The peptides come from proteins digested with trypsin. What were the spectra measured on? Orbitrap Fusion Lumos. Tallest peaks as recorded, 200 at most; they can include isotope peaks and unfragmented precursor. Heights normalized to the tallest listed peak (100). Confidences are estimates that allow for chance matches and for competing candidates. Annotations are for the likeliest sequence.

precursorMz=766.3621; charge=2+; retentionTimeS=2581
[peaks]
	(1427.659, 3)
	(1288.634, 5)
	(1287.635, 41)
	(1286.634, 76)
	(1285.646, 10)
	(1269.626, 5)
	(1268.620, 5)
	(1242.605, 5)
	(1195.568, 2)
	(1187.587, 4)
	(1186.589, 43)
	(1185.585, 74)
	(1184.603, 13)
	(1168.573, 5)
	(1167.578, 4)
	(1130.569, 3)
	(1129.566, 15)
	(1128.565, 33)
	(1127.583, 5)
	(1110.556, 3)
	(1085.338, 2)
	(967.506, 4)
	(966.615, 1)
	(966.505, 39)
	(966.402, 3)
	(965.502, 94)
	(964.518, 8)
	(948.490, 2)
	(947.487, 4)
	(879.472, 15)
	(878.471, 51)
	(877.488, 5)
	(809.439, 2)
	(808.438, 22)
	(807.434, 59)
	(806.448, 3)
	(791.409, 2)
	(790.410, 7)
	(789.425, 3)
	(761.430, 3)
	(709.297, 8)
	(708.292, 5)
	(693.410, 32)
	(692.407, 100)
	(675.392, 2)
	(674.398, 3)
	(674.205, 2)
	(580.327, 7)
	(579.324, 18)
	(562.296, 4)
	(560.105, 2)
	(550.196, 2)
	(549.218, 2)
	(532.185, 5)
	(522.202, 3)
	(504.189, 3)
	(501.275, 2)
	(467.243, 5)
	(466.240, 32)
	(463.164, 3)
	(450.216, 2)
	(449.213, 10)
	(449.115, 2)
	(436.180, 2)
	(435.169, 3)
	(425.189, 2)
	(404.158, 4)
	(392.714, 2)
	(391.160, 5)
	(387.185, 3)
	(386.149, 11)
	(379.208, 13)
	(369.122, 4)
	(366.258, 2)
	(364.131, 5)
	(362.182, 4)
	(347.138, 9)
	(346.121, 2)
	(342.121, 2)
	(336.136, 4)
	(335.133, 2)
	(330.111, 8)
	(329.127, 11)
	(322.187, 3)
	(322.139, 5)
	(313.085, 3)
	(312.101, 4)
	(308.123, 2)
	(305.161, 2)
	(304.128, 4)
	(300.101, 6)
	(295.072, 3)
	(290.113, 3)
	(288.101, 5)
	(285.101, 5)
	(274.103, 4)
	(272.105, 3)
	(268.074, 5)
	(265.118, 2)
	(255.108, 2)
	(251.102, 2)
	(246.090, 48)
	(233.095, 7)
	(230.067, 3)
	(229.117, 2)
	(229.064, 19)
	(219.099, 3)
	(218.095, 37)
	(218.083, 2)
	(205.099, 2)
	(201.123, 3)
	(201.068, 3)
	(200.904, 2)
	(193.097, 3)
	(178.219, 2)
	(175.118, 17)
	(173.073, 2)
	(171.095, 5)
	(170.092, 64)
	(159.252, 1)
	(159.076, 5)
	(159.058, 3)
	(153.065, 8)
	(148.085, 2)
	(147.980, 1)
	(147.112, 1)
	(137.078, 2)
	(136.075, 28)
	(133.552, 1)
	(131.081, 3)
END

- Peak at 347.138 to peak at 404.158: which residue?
  Difference 57.020, in line with glycine (G) (residue mass 57.021).

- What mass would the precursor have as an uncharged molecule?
  Computed: 1530.710 Da. Method: (m/z − 1.00728) × 2.

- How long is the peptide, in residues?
  A total of 14 residues.

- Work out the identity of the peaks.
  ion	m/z
y1	175.118
y2	322.187
y3	379.208
y4	466.240
y5	579.324
y6	692.407
y7	807.434
y8	878.471
y9	965.502
y10	1128.565
y11	1185.585
y12	1286.634
b2	246.090
b3	347.138
b4	404.158
y2-NH3	305.161
y3-NH3	362.182
y4-NH3	449.213
y5-NH3	562.296
y6-H2O	674.398
y7-H2O	789.425
y7-NH3	790.410
y9-H2O	947.487
y10-H2O	1110.556
y11-H2O	1167.578
y12-H2O	1268.620
b2-NH3	229.064
b3-H2O	329.127
b3-NH3	330.111
b4-H2O	386.149
b5-NH3	550.196
a2	218.095
internal TG-CO	131.081
internal TG	159.076
internal IS	201.123
internal MT-CO	205.099
internal N[Deamidated]L	229.117
internal MT	233.095
internal YS	251.102
internal SAN[Deamidated]	274.103
internal GYS-H2O	290.113
internal TGY-H2O	304.128
internal GYS	308.123
internal TGY	322.139
internal SAN[Deamidated]L	387.185
Y immonium	136.075
Y immonium+i	137.078
a2+i	219.099
b2-NH3+i	230.067
y4-NH3+i	450.216
y4+i	467.243
y5+i	580.327
y6+i	693.410
y7-NH3+i	791.409
y7+i	808.438
y7+2i	809.439
y8+i	879.472
y9-H2O+i	948.490
y9+i	966.505
y9+2i	967.506
y10+i	1129.566
y10+2i	1130.569
y11-H2O+i	1168.573
y11+i	1186.589
y11+2i	1187.587
y12-H2O+i	1269.626
y12+i	1287.635
y12+2i	1288.634

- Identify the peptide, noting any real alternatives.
  1. NMTGYSAN[Deamidated]LISGFR 99%

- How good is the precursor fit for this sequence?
  Expected m/z 766.3641; deviation -2.6 ppm.